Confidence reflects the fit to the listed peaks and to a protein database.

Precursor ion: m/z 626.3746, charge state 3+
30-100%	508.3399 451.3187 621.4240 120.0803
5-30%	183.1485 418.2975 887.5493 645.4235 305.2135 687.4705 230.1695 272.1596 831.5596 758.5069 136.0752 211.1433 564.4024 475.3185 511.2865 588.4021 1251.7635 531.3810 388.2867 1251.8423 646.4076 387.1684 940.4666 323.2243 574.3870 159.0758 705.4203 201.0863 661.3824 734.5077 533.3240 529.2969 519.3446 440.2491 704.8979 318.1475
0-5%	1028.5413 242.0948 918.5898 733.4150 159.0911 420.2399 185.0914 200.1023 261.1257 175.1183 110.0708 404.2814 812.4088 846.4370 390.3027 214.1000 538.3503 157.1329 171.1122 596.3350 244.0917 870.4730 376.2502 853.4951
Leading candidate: SALASVIM(+15.99)GLSPILGK(+304.21), very strong, 99%
PTMs: oxidation on M8 and a TMTpro tag on K16
Formula: C78[13C]7H150N18[15N]2O24S
Monoisotopic mass: 1876.1028 Da
Precursor error: -0.4 ppm
Explained intensity: 41%
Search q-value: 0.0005
Protein: Serine/threonine-protein phosphatase 2A 65 kDa regulatory subunit A alpha isoform (Ppp2r1a, Q76MZ3)
Protein's organism: Mus musculus
Neutral mass: 1876.102 Da
Stretches of unproven order: S1-A2, A4-V6, I7-G9
Marked peaks:
- 508.3399: y2
- 451.3187: y1
- 621.4240: y3
- 305.2135: whole tag
- 272.1596: b3
- 831.5596: y5
- 511.2865: b6-H2O
- 159.0758: b2
- 734.5077: y4
- 529.2969: b6
- 318.1475: IM(+15.99)G internal
- 1028.5413: b11-H2O
- 918.5898: y6
- 846.4370: b9

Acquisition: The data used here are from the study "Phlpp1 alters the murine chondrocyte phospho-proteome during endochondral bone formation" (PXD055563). The sample derives from Mus musculus. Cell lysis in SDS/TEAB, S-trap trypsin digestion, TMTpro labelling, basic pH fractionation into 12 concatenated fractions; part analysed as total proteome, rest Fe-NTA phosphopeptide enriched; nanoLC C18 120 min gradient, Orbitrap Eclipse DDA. Recorded for this sample: material: chondrocytes; extract: total protein (unenriched); fraction: 11. Proteolysis was carried out with trypsin.